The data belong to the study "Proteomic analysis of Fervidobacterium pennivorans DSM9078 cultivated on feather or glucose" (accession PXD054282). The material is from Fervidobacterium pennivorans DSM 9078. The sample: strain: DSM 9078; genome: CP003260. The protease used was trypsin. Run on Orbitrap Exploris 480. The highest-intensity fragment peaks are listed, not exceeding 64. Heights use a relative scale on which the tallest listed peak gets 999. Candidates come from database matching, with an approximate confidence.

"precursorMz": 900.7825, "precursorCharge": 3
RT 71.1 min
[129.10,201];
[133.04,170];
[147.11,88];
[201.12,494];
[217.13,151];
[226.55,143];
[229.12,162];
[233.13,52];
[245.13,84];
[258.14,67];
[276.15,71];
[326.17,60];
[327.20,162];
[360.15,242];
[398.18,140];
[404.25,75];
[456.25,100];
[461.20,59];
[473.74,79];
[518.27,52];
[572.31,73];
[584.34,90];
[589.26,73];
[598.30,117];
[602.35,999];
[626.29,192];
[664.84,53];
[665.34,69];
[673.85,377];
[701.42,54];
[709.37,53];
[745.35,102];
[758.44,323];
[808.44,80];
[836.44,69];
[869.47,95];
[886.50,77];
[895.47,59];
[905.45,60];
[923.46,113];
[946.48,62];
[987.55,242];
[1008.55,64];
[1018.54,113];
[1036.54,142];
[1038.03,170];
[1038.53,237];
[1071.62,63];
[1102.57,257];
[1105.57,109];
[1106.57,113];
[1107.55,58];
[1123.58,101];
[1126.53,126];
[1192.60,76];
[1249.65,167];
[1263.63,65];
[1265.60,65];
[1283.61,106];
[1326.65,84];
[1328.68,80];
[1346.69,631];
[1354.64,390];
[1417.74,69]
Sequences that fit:
1. DLPYHPLSISC(cam)APFDTQGVPTKEK 0.99
Chemical formula: C121H186N30O38S
Calculated mass: 2699.3265 Da
Matched intensity: 88%
Bonds covered: 20 of 23
Measured neutral mass: 2699.326 Da
Stretches of unproven order: D1-L2, P6-L7, P20-T21
Peak annotations: {"y5": 602.35, "y12": 1346.69, "a2": 201.12, "b12": 1354.64, "y12 2+": 673.85, "y7": 758.44, "y10": 1102.57, "y9": 987.55, "int(PFD)": 360.15, "y19 2+ M+1": 1038.53, "y1-H2O": 129.10, "b5": 626.29, "y19 2+": 1038.03, "Imm-C(cam)": 133.04, "y11": 1249.65, "int(PTK)": 327.20, "b2": 229.12, "int(PF-CO)": 217.13, "b9": 1036.54, "int(PYH)": 398.18, "a5": 598.30, "b9-H2O": 1018.54, "b8": 923.46, "y20 2+": 1106.57, "b10-H2O": 1105.57, "b11": 1283.61, "b10": 1123.58, "int(PTKE)": 456.25, "y8-NH3": 869.47, "y5-H2O": 584.34, "y1": 147.11, "a12": 1326.65, "int(PF)": 245.13, "y12-H2O": 1328.68, "a7": 808.44, "y8": 886.50, "y3": 404.25, "y2": 276.15, "y12-NH3 2+": 665.34, "b7": 836.44, "y13": 1417.74, "y2-H2O": 258.14, "b11-H2O": 1265.60, "a9": 1008.55, "b3": 326.17, "b8-H2O": 905.45, "a8": 895.47, "y6": 701.42, "y13 2+": 709.37, "y12-H2O 2+": 664.84}